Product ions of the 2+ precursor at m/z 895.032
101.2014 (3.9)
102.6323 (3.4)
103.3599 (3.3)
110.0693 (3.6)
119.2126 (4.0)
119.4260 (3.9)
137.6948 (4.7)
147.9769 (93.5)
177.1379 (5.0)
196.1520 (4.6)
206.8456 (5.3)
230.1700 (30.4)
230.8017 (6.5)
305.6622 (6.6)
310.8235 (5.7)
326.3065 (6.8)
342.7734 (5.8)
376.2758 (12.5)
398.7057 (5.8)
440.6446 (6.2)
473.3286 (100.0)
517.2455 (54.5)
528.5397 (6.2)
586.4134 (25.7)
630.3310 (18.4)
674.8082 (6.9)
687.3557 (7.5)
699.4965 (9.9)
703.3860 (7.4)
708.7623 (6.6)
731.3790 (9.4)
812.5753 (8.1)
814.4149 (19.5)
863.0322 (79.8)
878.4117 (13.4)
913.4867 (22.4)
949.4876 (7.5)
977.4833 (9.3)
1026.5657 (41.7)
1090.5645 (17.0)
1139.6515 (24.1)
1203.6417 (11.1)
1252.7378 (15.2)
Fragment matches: y1 +K[TMT6plex] 376.2758, y2 +P 473.3286, y3 +L 586.4134, y4 +I 699.4965, y5 +L 812.5753, b3 +[TMT6plex]-GDD 517.2455, b4 +I 630.3310, b5 +T 731.3790, b6 +M[Oxidation] 878.4117, b7 +V 977.4833, b8 +L 1090.5645, b9 +I 1203.6417, b6-CH4SO 814.4149, b7-CH4SO 913.4867, b8-CH4SO 1026.5657, b9-CH4SO 1139.6515, b10-CH4SO 1252.7378, a5 703.3860, a7 949.4876, precursor-CH4SO 2+ 863.0322, whole tag 230.1700
Interpretation: [TMT6plex]-GDDITM[Oxidation]VLILPK[TMT6plex] (99%)
Chemical formula: C75[13C]8H143N15[15N]2O23S
Monoisotopic mass: 1788.0473 Da
Cleavages seen: 9 of 11
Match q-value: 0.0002
Precursor neutral mass: 1788.049 Da
Order not fixed by the main ion series: G1-D3

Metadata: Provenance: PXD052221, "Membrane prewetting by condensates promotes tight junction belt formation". Species sampled: Canis lupus familiaris. Recorded for this sample: strain: MDCK-II. Protease used: trypsin. MS used: Orbitrap Fusion Lumos.